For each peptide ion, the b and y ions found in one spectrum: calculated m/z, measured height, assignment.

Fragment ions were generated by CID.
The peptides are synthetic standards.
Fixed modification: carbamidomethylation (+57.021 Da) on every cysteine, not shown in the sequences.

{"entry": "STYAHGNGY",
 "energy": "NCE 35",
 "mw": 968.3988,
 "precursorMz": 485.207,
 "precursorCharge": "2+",
 "peakList": {"182.081": [35, "y1"], "189.087": [11, "b2"], "239.103": [7, "y2"], "274.117": [1, "y5^2+"], "309.138": [1, "b6^2+"], "352.150": [1, "b3"], "353.146": [1, "y3"], "366.159": [5, "b7^2+"], "391.167": [15, "y7^2+"], "394.670": [100, "b8^2+"], "410.167": [5, "y4"], "423.187": [8, "b4"], "441.691": [15, "y8^2+"], "547.226": [9, "y5"], "560.246": [4, "b5"], "617.268": [2, "b6"], "618.263": [15, "y6"], "731.311": [12, "b7"], "781.326": [33, "y7"], "788.332": [14, "b8"]}}

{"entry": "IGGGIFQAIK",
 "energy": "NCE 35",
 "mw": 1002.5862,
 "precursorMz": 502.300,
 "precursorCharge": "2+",
 "peakList": {"147.113": [7, "y1"], "171.113": [15, "b2"], "228.134": [7, "b3"], "260.197": [10, "y2"], "285.156": [23, "b4"], "303.684": [3, "y5^2+"], "331.234": [15, "y3"], "360.226": [5, "y6^2+"], "388.737": [8, "y7^2+"], "398.240": [36, "b5"], "417.248": [21, "y8^2+"], "445.758": [16, "y9^2+"], "459.293": [22, "y4"], "545.308": [10, "b6"], "606.361": [100, "y5"], "673.367": [6, "b7"], "719.445": [15, "y6"], "744.404": [11, "b8"], "776.466": [16, "y7"], "833.488": [59, "y8"], "857.488": [39, "b9"], "890.509": [63, "y9"]}}

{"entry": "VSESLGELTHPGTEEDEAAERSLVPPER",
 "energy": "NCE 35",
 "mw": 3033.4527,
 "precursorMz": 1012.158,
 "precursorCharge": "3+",
 "peakList": {"477.280": [1, "y8^2+"], "498.267": [7, "y4"], "597.336": [1, "y5"], "612.838": [5, "y11^2+"], "677.360": [17, "y12^2+"], "702.330": [2, "b7"], "734.873": [4, "y13^2+"], "797.452": [3, "y7"], "799.394": [4, "y14^2+"], "815.415": [2, "b8"], "841.381": [3, "b16^2+"], "914.440": [2, "y16^2+"], "916.462": [1, "b9"], "942.950": [10, "y17^2+"], "953.553": [2, "y8"], "991.477": [100, "y18^2+"], "1053.521": [13, "b10"], "1060.006": [33, "y19^2+"], "1110.530": [34, "y20^2+"], "1167.072": [24, "y21^2+"], "1219.570": [2, "b23^2+"], "1231.593": [6, "y22^2+"], "1260.104": [38, "y23^2+"], "1269.104": [10, "b24^2+"], "1316.646": [4, "y24^2+"], "1317.630": [3, "b25^2+"], "1353.712": [3, "y12"], "1360.162": [3, "y25^2+"], "1430.678": [5, "b27^2+"], "1468.739": [1, "y13"], "1681.755": [3, "b16"]}}

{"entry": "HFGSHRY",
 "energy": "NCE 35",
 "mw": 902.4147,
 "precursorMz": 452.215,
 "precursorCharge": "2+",
 "peakList": {"182.081": [1, "y1"], "285.135": [65, "b2"], "338.182": [2, "y2"], "342.156": [1, "b3"], "361.678": [10, "b6^2+"], "383.685": [25, "y6^2+"], "429.188": [4, "b4"], "475.241": [3, "y3"], "562.273": [5, "y4"], "566.247": [2, "b5"], "619.295": [100, "y5"], "766.363": [38, "y6"]}}

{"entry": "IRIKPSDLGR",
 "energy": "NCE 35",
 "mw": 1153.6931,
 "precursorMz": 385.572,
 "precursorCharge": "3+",
 "peakList": {"175.119": [21, "y1"], "232.140": [18, "y2"], "256.189": [3, "b4^2+"], "270.192": [26, "b2"], "274.145": [2, "y5^2+"], "304.716": [38, "b5^2+"], "322.672": [90, "y6^2+"], "345.224": [67, "y3"], "348.232": [13, "b6^2+"], "405.745": [20, "b7^2+"], "443.261": [5, "y8^2+"], "460.251": [43, "y4"], "462.287": [10, "b8^2+"], "490.798": [7, "b9^2+"], "511.371": [100, "b4"], "521.312": [10, "y9^2+"], "547.283": [48, "y5"], "608.424": [8, "b5"], "644.336": [31, "y6"], "695.456": [3, "b6"]}}

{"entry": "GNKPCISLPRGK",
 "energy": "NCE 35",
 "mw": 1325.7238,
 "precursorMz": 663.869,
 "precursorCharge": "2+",
 "peakList": {"300.167": [1, "b3"], "329.206": [3, "y6^2+"], "397.219": [2, "b4"], "457.288": [20, "y4"], "514.289": [18, "y9^2+"], "557.250": [2, "b5"], "562.306": [5, "b10^2+"], "570.372": [9, "y5"], "578.337": [27, "y10^2+"], "590.816": [5, "b11^2+"], "635.358": [5, "y11^2+"], "657.404": [15, "y6"], "670.334": [2, "b6"], "757.366": [5, "b7"], "770.488": [6, "y7"], "870.450": [10, "b8"], "930.519": [6, "y8"], "1027.572": [100, "y9"], "1180.625": [2, "b11"]}}